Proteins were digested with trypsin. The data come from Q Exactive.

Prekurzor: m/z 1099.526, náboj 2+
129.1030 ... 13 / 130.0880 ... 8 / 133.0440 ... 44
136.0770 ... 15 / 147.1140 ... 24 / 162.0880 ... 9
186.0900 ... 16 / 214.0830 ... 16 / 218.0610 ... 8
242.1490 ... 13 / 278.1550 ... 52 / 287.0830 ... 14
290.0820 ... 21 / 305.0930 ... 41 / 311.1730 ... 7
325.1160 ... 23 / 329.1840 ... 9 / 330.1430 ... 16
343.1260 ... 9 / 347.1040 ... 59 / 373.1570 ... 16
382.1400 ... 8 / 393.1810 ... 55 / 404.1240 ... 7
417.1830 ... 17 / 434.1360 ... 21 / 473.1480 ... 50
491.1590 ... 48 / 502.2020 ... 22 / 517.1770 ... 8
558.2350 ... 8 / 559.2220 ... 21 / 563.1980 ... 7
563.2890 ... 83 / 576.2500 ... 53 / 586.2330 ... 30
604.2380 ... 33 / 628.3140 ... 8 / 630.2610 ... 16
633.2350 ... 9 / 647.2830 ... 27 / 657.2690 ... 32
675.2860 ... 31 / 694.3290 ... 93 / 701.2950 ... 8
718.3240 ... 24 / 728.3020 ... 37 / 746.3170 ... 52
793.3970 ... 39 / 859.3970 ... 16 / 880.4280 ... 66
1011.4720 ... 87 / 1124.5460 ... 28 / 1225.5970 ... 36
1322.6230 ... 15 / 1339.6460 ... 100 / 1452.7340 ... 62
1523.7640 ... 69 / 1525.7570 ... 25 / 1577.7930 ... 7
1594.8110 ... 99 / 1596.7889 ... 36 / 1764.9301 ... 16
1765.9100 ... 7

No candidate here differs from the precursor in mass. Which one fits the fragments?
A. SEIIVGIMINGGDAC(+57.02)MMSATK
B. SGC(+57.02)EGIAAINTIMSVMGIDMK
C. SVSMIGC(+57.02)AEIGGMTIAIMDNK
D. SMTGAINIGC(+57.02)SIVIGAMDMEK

Answer: B

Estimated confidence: high, 99%
Peaks accounted for:
147.1140: y1
278.1550: y2
393.1810: y3
563.2890: y5
694.3290: y6
793.3970: y7
880.4280: y8
1011.4720: y9
1124.5460: y10
1225.5970: y11
1339.6460: y12
1452.7340: y13
1523.7640: y14
1594.8110: y15
1764.9301: y17
305.0930: b3
434.1360: b4
491.1590: b5
604.2380: b6
675.2860: b7
746.3170: b8
859.3970: b9
129.1030: y1-H2O
130.0880: y1-NH3
1322.6230: y12-NH3
1577.7930: y15-NH3
287.0830: b3-H2O
473.1480: b5-H2O
586.2330: b6-H2O
657.2690: b7-H2O
728.3020: b8-H2O
576.2500: a6
647.2830: a7
718.3240: a8
218.0610: internal GC(+57.02)
242.1490: internal GIA
290.0820: internal C(+57.02)E
311.1730: internal INT-H2O
329.1840: internal INT
347.1040: internal GC(+57.02)E
404.1240: internal GC(+57.02)EG
417.1830: internal MGID
133.0440: Imm-C(cam)